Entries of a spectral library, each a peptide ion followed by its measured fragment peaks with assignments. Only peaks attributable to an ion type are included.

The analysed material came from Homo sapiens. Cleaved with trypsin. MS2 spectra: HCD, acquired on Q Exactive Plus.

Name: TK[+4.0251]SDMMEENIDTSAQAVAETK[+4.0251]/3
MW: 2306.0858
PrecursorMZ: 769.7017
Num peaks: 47
159.077 9 int SA
171.077 12 int TS-H2O
171.113 8 int AV
189.088 17 int TS
200.103 20 int AQ
200.140 18 int NI-CO
201.087 8 int AE
216.165 8 b2-H2O+
217.082 15 int DT
226.082 14 int EN-H2O
228.135 13 int NI
229.118 11 int ID
234.176 46 b2+
241.082 10 int EE-H2O
244.093 17 int EN
252.185 50 y2+
259.092 12 int EE
261.091 12 int ME
287.137 9 int SAQ
334.106 15 int SDM
363.218 18 y3-H2O+
366.713 11 y7-H2O++
373.136 10 int EEN
381.227 20 y3+
436.236 13 b4+
452.266 84 y4+
535.726 15 b9++
551.338 43 y5+
567.274 17 b5+
592.261 11 b10++
622.375 85 y6+
698.314 30 b6+
732.416 8 y7-H2O+
733.412 32 y7-NH3+
750.432 61 y7+
821.469 69 y8+
827.359 37 b7+
908.497 73 y9+
956.404 42 b8+
1009.549 65 y10+
1052.445 14 b9-H2O+
1070.444 83 b9+
1106.558 31 y11-H2O+
1124.573 100 y11+
1183.532 22 b10+
1237.661 10 y12+
1298.564 20 b11+
Match probability: 0.99

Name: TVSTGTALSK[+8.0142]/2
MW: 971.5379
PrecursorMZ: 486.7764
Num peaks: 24
137.117 5 y1-H2O+
141.067 1 int TG-H2O
155.128 6 y1+
159.077 1 int TG
159.113 2 int VS-CO
161.092 7 int ST-CO
169.098 2 int VS-H2O
171.077 3 int ST-H2O
173.129 100 a2+
185.128 4 int AL
187.109 2 int VS
189.087 6 int ST
201.124 20 b2+
224.149 2 y2-H2O+
242.159 6 y2+
288.154 1 b3+
343.198 1 y7++
355.245 5 y3+
426.283 2 y4+
584.352 8 y6+
600.300 1 b7-H2O+
685.403 6 y7+
754.419 4 y8-H2O+
772.430 42 y8+
Match probability: 0.99

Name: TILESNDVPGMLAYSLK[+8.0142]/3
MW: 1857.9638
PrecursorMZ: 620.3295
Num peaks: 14
155.127 9 y1+
187.144 75 a2+
197.130 6 b2-H2O+
215.139 52 b2+
328.223 13 b3+
355.244 7 y3+
457.264 18 b4+
494.275 47 y9++
518.306 14 y4+
589.344 21 y5+
702.432 19 y6+
773.372 26 b7+
833.466 12 y7+
987.543 100 y9+
Match probability: 0.99

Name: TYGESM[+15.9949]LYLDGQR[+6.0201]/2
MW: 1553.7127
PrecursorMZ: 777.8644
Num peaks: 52
159.077 2 int GE-CO
181.139 8 y1+
187.072 5 int GE
193.098 3 int YG-CO
217.063 1 int SM[+15.9949]-H2O
221.092 3 int YG
233.133 1 int M[+15.9949]L-CO
235.074 5 int SM[+15.9949]
237.124 100 a2+
256.094 1 int GES-H2O
261.127 2 int M[+15.9949]L
265.118 19 b2+
274.103 3 int GES
304.130 3 b3-H2O+
309.196 2 y2+
322.140 15 b3+
348.161 3 int SM[+15.9949]L
349.193 1 y3-NH3+
350.136 3 int YGE
366.220 40 y3+
421.140 2 int GESM[+15.9949]
423.186 3 a4+
437.165 1 int YGES
451.183 3 b4+
464.221 1 y4-NH3+
481.247 16 y4+
520.776 2 y9-CH4SO++
552.775 1 y9++
594.332 26 y5+
636.803 2 y11-H2O++
667.247 1 b6-H2O+
685.255 2 b6+
718.334 2 y12-H2O++
740.367 1 y6-NH3+
745.866 2 prec-CH4SO++
757.395 42 y6+
768.855 1 prec-H2O++
770.345 1 a7+
780.324 2 b7-H2O+
798.336 1 b7+
853.445 1 y7-NH3+
870.479 29 y7+
943.385 1 b8-H2O+
953.516 9 y8-CH4SO+
1017.513 8 y8+
1040.549 22 y9-CH4SO+
1104.548 18 y9+
1169.592 6 y10-CH4SO+
1226.613 34 y11-CH4SO+
1233.592 4 y10+
1272.590 2 y11-H2O+
1290.611 26 y11+
Match probability: 0.99

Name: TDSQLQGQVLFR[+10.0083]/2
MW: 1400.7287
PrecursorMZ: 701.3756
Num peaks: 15
167.118 21 y1-H2O+
185.127 20 y1+
189.087 15 a2+
217.081 44 b2+
304.116 10 b3+
332.196 14 y2+
414.162 16 b4-H2O+
432.171 13 b4+
445.281 22 y3+
544.349 14 y4+
545.261 11 b5+
729.429 88 y6+
840.469 21 y7-NH3+
857.488 100 y7+
970.574 68 y8+
Match probability: 0.99